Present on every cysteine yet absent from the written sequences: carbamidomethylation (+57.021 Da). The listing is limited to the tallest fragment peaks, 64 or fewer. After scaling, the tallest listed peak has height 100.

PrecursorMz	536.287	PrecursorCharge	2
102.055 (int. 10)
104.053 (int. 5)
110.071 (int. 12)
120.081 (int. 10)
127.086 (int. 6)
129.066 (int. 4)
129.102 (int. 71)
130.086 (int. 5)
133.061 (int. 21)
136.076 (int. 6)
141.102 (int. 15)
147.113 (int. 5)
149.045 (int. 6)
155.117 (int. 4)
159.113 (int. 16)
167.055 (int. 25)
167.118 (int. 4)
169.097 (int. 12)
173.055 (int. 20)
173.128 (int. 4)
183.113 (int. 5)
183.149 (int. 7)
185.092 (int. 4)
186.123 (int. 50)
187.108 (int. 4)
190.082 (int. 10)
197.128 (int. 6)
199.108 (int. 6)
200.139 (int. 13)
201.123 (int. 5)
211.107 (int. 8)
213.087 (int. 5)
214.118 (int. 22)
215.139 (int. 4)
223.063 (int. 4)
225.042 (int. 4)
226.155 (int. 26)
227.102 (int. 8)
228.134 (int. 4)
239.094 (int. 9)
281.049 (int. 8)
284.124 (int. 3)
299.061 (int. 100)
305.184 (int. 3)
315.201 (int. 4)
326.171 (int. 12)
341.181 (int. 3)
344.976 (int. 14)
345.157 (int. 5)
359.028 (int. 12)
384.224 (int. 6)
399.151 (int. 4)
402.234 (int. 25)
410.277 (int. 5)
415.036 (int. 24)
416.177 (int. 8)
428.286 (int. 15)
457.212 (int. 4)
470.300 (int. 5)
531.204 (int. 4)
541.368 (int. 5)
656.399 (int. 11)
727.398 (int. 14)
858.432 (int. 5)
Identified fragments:
  133.061 y1
  190.082 y2
  416.177 y4
  531.204 y5
  187.108 b2
  315.201 b3
  428.286 b4
  541.368 b5
  656.399 b6
  173.055 y2-NH3
  399.151 y4-NH3
  169.097 b2-H2O
  410.277 b4-H2O
  159.113 a2
  102.055 Imm-E
Potential peptides:
1) SVKIIDPEGN (confidence 99%)
Calculated mass: 1070.5608 Da; Explained intensity: 19%; Taxon: Bacillus subtilis; Observed mass: 1070.559 Da; Termini: one end was not made by the enzyme; Order taken from the database: S1-V2, P7-E8

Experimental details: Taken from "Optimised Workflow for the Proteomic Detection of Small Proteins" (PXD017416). Taxonomy: Bacillus subtilis subsp. subtilis str. 168. Sample details: strain: 168 trp+; material: cells (intracellular proteins); extract: Lys-C digest; method: Q Exactive, HCD. The peptide ions were fragmented by HCD.